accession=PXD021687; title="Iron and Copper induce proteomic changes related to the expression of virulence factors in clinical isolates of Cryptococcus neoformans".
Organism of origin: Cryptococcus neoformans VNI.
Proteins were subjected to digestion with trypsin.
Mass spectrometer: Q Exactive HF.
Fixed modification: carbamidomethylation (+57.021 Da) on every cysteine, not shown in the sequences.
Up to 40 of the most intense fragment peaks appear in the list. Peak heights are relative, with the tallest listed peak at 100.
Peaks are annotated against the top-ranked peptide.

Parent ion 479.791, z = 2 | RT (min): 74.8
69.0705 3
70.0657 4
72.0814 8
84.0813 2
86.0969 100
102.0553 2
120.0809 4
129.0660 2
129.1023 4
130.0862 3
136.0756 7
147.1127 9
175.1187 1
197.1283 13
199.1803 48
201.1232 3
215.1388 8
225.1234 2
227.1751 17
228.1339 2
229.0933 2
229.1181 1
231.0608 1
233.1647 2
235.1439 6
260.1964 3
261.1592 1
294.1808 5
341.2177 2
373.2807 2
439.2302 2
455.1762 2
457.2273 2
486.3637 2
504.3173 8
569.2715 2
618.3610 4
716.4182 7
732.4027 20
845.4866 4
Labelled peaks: [(147.1127, "y1 +K"), (294.1808, "y2 +F"), (504.3173, "y4 +PL"), (618.3610, "y5 +N"), (732.4027, "y6 +N"), (845.4866, "y7 +L"), (227.1751, "b2 +IL"), (341.2177, "b3 +N"), (129.1023, "y1-18"), (130.0862, "y1-17"), (199.1803, "a2"), (228.1339, "internal LN"), (229.0933, "internal NN"), (233.1647, "internal LF-28"), (261.1592, "internal LF"), (439.2302, "internal LNNP"), (70.0657, "imm P"), (84.0813, "imm K-17"), (86.0969, "imm L/I"), (120.0809, "imm F")]
Assignment: ILNNPLFK (confidence 99%)
Molecular formula: C46H75N11O11 | Calculated monoisotopic mass: 957.5648 Da | Matched intensity: 76% | Backbone bonds with an ion: 6 of 7